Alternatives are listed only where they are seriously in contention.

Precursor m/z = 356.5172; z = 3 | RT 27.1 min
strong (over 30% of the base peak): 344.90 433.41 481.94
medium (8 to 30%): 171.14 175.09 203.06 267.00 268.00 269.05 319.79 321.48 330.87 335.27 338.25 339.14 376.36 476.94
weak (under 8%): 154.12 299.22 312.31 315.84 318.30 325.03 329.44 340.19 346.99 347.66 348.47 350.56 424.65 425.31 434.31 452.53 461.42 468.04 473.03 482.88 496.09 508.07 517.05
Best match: DSNLTFKDK
Confidence: confident
Mods: none
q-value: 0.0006
Assigned peaks: 319.79 is y(5)(2+) | 376.36 is y(6)(2+) | 433.41 is y(7)(2+) | 476.94 is y(8)(2+) | 203.06 is b(2) | 461.42 is b(8)(2+) | 330.87 is b(6)-H2O(2+) | 175.09 is a(2)

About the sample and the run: This one is from Clostridioides difficile 050-P50-2011. Conditions of this sample: material: cells (cytoplasmic proteome); genotype: wild type; treatment: low iron; dose: 0.2 µM iron; time: exponential growth phase; medium: Clostridium difficile minimal medium (CDMM). Proteolysis: trypsin. Spectra from LTQ Orbitrap Elite, fragmentation method CID. Fragment masses are of low resolution, good to about 0.5 m/z.